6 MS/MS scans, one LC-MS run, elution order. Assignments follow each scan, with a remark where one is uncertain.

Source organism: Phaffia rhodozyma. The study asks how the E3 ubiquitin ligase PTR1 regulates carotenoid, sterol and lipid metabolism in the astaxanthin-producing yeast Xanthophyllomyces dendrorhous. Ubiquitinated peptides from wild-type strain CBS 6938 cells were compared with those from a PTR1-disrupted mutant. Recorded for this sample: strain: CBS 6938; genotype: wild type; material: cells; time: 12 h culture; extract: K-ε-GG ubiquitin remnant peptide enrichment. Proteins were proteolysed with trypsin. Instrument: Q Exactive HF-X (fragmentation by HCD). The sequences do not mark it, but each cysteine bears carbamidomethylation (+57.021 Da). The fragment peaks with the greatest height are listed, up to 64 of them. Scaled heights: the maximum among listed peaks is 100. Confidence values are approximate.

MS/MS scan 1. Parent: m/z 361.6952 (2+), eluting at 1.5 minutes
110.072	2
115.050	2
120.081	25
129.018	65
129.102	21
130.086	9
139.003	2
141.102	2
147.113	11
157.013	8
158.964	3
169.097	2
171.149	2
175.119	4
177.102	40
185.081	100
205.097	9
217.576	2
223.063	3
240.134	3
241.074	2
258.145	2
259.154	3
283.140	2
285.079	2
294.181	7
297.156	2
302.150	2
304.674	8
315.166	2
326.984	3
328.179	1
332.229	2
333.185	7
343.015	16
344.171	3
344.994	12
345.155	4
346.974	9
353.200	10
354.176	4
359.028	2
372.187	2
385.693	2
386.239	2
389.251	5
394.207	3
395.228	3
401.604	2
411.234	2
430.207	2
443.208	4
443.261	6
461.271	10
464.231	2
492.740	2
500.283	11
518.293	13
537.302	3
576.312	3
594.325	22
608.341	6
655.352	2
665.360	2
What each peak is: 115.050: b2+, 120.081: Imm-F, 129.102: y1-H2O+, 130.086: y1-NH3+, 147.113: y1+, 304.674: y5++, 332.229: y3+, 333.185: y6++, 443.261: y4-H2O+, 461.271: y4+, 608.341: y5+, 665.360: y6+
Matches:
1. GGFEGKK (fair)
Further peaks fit a co-eluting peptide: KGAATFK/2 at m/z 361.71, with 294.181: y2+, 395.228: y3+, 537.302: y5+, 576.312: b6+, 594.325: y6+

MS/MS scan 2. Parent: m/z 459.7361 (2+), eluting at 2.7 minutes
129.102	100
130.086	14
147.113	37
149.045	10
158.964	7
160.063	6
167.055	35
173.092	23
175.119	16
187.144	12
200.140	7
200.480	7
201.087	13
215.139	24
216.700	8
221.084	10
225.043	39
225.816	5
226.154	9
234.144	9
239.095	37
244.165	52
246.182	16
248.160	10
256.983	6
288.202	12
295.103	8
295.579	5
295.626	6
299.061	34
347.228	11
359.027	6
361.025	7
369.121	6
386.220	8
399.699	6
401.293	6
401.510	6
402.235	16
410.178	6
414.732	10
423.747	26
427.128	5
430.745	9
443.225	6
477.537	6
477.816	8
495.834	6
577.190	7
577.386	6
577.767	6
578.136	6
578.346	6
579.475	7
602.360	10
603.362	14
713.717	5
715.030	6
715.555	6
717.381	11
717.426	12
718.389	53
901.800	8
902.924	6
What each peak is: none
Matches: no confident match

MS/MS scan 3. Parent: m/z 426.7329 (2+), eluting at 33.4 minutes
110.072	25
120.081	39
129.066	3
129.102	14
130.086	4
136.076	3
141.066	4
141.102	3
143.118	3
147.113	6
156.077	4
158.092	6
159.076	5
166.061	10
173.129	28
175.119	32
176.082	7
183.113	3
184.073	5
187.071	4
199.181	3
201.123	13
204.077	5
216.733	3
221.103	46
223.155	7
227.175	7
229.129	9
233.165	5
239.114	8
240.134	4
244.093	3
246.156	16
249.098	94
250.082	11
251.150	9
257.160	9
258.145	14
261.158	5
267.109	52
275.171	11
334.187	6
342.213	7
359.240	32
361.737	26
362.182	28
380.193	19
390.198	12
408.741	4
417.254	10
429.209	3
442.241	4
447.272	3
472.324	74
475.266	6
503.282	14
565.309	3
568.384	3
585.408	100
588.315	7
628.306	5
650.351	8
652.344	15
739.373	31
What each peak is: 136.076: Imm-Y, 158.092: y1-NH3+, 173.129: a2+, 175.119: y1+, 183.113: b2-H2O+, 201.123: b2+, 565.309: y4+, 652.344: y5+, 739.373: y6+
Matches:
1. ISSNYLR (fair)
Further peaks fit a co-eluting peptide: EHLLLAR/2 at m/z 426.26, with 246.156: y2+, 267.109: b2+, 359.240: y3+, 380.193: b3+, 472.324: y4+, 585.408: y5+

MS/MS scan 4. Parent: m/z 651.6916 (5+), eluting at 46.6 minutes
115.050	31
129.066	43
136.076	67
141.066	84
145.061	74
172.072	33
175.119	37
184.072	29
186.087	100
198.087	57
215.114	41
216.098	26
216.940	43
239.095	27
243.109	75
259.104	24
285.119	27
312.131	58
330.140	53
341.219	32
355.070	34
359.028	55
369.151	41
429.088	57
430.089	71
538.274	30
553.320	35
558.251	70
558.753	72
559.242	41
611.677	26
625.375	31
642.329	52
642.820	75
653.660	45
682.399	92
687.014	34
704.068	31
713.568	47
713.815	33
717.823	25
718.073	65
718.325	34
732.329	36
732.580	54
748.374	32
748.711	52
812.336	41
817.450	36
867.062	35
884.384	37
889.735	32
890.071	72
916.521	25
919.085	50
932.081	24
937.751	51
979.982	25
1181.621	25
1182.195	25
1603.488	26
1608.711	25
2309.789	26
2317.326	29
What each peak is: none
Matches: unknown

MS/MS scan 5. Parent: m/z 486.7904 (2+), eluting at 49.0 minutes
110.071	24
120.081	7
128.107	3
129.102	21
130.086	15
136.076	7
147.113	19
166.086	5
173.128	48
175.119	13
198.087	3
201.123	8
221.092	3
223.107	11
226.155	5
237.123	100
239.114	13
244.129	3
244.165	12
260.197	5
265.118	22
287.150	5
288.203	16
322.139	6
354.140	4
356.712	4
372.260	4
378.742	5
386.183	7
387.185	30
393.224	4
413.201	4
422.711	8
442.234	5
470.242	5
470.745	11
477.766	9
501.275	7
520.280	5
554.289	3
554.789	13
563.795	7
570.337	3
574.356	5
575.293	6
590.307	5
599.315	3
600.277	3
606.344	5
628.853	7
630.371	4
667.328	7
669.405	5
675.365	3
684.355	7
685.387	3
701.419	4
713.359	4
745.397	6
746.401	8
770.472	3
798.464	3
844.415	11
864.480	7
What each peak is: 120.081: Imm-F, 175.119: y1+, 287.150: b2-NH3+, 570.337: y5+, 630.371: b5+, 669.405: y6+, 770.472: a7+, 798.464: b7+
Matches:
1. FRVNLPAR (fair)

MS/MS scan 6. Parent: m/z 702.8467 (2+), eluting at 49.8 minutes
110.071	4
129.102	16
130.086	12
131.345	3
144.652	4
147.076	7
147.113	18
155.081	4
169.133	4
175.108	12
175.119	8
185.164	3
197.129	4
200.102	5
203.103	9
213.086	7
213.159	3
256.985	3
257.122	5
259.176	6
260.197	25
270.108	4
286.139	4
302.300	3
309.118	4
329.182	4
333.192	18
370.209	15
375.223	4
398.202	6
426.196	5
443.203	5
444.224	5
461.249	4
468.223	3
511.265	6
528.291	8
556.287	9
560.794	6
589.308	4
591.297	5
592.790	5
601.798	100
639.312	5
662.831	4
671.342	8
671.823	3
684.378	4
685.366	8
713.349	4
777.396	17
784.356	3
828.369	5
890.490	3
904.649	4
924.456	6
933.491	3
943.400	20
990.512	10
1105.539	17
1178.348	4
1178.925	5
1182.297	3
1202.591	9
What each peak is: none
Matches: no peptide assigned